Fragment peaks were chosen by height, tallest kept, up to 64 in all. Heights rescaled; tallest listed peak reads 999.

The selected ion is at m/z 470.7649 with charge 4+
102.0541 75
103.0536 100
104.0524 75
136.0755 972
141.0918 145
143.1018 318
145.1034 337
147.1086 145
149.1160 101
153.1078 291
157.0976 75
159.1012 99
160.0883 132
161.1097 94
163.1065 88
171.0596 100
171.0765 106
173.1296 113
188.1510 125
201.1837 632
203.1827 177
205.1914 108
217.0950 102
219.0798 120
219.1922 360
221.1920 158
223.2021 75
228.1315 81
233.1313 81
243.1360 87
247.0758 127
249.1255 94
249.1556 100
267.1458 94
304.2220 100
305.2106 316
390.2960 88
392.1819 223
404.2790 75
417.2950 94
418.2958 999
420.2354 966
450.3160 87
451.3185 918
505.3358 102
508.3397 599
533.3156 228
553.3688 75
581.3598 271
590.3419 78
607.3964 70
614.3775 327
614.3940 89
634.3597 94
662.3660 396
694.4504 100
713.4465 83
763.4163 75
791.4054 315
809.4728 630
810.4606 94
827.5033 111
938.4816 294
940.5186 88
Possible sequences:
- [+304.2054]-DLEEFFSTVGK[+304.2054] 90%
Formula: C72[13C]14H134N18[15N]2O26; Calculated mass: 1879.0189 Da; Matched intensity: 33%; Source protein: RNA-binding protein 39 (Rbm39, Q8VH51); Protein positions: 168-178; Species: Mus musculus; Observed mass: 1879.030 Da; Order not fixed by the main ion series: F6-T8
Ion assignments:
102.0541 75 Imm-E
103.0536 100 n/a
104.0524 75 n/a
136.0755 972 n/a
141.0918 145 n/a
143.1018 318 n/a
145.1034 337 n/a
147.1086 145 n/a
149.1160 101 n/a
153.1078 291 n/a
157.0976 75 n/a
159.1012 99 n/a
160.0883 132 n/a
161.1097 94 n/a
163.1065 88 n/a
171.0596 100 n/a
171.0765 106 n/a
173.1296 113 n/a
188.1510 125 n/a
201.1837 632 n/a
203.1827 177 n/a
205.1914 108 n/a
217.0950 102 n/a
219.0798 120 n/a
219.1922 360 n/a
221.1920 158 n/a
223.2021 75 n/a
228.1315 81 n/a
233.1313 81 n/a
243.1360 87 n/a
247.0758 127 n/a
249.1255 94 n/a
249.1556 100 n/a
267.1458 94 n/a
304.2220 100 n/a
305.2106 316 intact tag
390.2960 88 n/a
392.1819 223 n/a
404.2790 75 n/a
417.2950 94 n/a
418.2958 999 n/a
420.2354 966 b1
450.3160 87 n/a
451.3185 918 y1
505.3358 102 a2
508.3397 599 y2
533.3156 228 b2
553.3688 75 n/a
581.3598 271 n/a
590.3419 78 n/a
607.3964 70 y3
614.3775 327 n/a
614.3940 89 n/a
634.3597 94 a3
662.3660 396 b3
694.4504 100 n/a
713.4465 83 n/a
763.4163 75 a4
791.4054 315 b4
809.4728 630 n/a
810.4606 94 n/a
827.5033 111 n/a
938.4816 294 b5
940.5186 88 p++

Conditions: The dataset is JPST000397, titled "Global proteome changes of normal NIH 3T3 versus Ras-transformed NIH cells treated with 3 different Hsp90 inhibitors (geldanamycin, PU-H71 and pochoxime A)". Species sampled: Mus musculus. Experimental condition: material: cultured fibroblast cells; time: 24 h treatment; medium: DMEM with 10% fetal bovine serum; mixed in run: normal NIH-3T3 and Ras-transformed NIH-3T3 cells treated with vehicle (DMSO), geldanamycin, PU-H71 or pochoxime A. Enzyme: trypsin. The instrument in this experiment was TripleTOF 5600.